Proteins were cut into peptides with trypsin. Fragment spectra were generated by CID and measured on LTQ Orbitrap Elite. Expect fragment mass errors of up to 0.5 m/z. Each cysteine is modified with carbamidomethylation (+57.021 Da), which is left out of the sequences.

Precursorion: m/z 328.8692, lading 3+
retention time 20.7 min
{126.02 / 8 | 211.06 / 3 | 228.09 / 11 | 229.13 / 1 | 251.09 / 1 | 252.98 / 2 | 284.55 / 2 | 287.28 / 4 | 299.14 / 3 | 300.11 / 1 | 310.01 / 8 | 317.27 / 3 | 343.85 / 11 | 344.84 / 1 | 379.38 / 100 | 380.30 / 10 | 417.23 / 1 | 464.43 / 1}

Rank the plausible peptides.
GK[+42.0106]AIRIER
P(correct): 98%

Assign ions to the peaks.
mz,ion
211.06,b2-17
228.09,b2
287.28,y4(2+)
299.14,b3
310.01,y7(3+)
343.85,y5(2+)
379.38,y6(2+)

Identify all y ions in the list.
y4, y5, y6 and y7.